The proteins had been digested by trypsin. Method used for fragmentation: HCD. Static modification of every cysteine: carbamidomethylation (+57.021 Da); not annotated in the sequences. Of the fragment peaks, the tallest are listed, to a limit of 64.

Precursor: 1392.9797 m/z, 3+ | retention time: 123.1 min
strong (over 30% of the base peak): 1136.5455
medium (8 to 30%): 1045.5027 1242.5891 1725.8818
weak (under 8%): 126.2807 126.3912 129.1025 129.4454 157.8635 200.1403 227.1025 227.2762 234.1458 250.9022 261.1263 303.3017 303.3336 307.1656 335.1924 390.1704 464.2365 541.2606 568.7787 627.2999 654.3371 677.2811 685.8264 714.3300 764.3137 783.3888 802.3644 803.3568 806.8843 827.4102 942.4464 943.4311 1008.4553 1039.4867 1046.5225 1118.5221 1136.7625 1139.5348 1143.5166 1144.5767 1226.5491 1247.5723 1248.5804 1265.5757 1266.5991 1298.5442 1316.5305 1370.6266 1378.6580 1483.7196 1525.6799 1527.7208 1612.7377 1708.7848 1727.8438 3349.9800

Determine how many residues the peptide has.
Number of residues: 37.

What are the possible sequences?
KAPEDIEGSDTVQIELPESSFESYM[Oxidation]LEPPDLSYETSK (very high)

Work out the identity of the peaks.
y1-H2O 129.1025
b2 200.1403
internal PE 227.1025
y2 234.1458
internal M[Oxidation]L 261.1263
y3 335.1924
internal M[Oxidation]LE 390.1704
y4 464.2365
b5 541.2606
y10(2+) 568.7787
y5 627.2999
b6 654.3371
internal PESSFE 677.2811
b13(2+) 685.8264
y6 714.3300
b7 783.3888
b15(2+) 806.8843
y7 827.4102
y8 942.4464
y9 1039.4867
y10-H2O 1118.5221
y10 1136.5455
b11 1143.5166
y21(2+) 1226.5491
b12 1242.5891
y11-H2O 1247.5723
y11-NH3 1248.5804
y11 1265.5757
b13 1370.6266
y12 1378.6580
b14 1483.7196
y13 1525.6799
b16 1725.8818

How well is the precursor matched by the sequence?
m/z calculated: 1392.9787. Resulting error: +0.7 ppm.

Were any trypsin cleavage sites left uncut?
1 skipped, after K1.

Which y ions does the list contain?
y2, y3, y4, y5, y6, y7, y8, y9, y10, y11, y12, y13 and y21.